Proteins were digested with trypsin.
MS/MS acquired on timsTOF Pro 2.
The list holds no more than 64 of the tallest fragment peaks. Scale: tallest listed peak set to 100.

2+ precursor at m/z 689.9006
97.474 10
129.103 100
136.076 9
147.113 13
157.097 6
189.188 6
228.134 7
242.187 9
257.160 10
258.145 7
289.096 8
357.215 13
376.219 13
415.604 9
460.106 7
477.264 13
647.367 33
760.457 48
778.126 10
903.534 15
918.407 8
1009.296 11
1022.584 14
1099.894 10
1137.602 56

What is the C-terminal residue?
K, that is, lysine.

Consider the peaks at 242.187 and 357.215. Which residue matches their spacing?
Difference 115.028, in line with aspartate (D) (residue mass 115.027).

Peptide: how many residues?
Residues: 12.

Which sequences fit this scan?
KLDYVLGLTTQK 99%

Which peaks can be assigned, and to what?
y(1)-H2O: 129.103
y(10): 1137.602
y(7): 760.457
y(6): 647.367
y(9): 1022.584
b(3): 357.215
y(3): 376.219
y(1): 147.113
y(4): 477.264
y(2)-H2O: 257.160
imm Y: 136.076
b(2): 242.187
y(2)-NH3: 258.145